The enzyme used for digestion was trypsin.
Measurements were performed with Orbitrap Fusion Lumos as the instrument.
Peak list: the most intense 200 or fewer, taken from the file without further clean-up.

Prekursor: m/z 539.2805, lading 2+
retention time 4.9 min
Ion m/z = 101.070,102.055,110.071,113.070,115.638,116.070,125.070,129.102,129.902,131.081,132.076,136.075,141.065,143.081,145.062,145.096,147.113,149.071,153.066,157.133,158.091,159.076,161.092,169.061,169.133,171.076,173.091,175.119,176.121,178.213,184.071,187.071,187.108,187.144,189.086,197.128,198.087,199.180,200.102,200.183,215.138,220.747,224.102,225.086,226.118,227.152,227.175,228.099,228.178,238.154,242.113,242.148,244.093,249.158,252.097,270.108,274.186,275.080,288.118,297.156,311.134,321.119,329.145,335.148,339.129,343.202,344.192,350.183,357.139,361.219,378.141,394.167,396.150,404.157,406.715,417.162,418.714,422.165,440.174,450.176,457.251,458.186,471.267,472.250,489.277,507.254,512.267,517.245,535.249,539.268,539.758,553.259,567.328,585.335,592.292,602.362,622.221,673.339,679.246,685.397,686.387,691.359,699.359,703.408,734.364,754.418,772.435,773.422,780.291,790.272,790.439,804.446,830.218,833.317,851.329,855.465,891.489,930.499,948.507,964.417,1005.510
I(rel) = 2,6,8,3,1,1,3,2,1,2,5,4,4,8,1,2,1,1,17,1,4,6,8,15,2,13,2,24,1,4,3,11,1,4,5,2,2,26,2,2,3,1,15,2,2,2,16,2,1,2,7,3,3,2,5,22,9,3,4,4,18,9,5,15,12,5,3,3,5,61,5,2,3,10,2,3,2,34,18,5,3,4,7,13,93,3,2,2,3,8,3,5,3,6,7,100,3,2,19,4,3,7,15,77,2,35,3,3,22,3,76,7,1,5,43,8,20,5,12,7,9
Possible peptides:
* EGTSTLQSVR	0.99
PTMs: none | Theoretical neutral mass: 1076.5462 Da | Precursor error: +0.2 ppm | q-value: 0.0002 | Precursor neutral mass: 1076.546 Da | Order taken from the database: none
Ions assigned: 175.119 -> y1, 274.186 -> y2, 361.219 -> y3, 489.277 -> y4, 602.362 -> y5, 703.408 -> y6, 790.439 -> y7, 891.489 -> y8, 948.507 -> y9, 187.071 -> b2, 288.118 -> b3, 158.091 -> y1-NH3, 344.192 -> y3-NH3, 471.267 -> y4-H2O, 472.250 -> y4-NH3, 585.335 -> y5-NH3, 685.397 -> y6-H2O, 686.387 -> y6-NH3, 343.202 -> y6-H2O^2+, 772.435 -> y7-H2O, 930.499 -> y9-H2O, 169.061 -> b2-H2O, 270.108 -> b3-H2O, 357.139 -> b4-H2O, 458.186 -> b5-H2O, 102.055 -> a1, 159.076 -> a2, 161.092 -> internal-TS-CO, 171.076 -> internal-TS-H2O, 187.108 -> internal-SV, 187.144 -> internal-TL-CO, 189.086 -> internal-TS, 197.128 -> internal-TL-H2O, 215.138 -> internal-TL, 242.148 -> internal-LQ, 101.070 -> Imm-Q, 176.121 -> y1 M+1